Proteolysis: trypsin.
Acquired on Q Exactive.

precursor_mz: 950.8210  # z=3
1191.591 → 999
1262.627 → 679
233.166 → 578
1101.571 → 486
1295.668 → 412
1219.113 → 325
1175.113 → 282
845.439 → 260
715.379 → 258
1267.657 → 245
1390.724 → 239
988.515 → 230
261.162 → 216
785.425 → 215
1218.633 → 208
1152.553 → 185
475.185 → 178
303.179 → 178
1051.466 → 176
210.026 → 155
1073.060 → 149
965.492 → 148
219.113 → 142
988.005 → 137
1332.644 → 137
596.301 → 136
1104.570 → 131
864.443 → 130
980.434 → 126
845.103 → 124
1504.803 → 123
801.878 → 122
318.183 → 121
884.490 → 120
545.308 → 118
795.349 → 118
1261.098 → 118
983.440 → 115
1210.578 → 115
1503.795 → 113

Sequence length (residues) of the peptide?
Residues: 25.

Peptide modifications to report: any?
Yes, report carbamidomethylation on C19.

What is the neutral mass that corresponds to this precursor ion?
That works out to 2849.441 Da: (m/z − 1.00728) × 3.

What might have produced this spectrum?
#1 FLGPSFGGINLEDIKAPEC[+57.0215]FIIEQR	0.99

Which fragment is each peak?
233.166,a2
261.162,b2
303.179,y2
318.183,b3
545.308,y4
596.301,y9^2
845.103,y22^3
845.439,y22^3 iso1
965.492,y7
988.005,y16^2
988.515,y16^2 iso1
1073.060,y18^2
1101.571,y19^2
1175.113,y20^2
1191.591,y9
1218.633,y21^2
1262.627,y10
1295.668,y23^2
1390.724,y11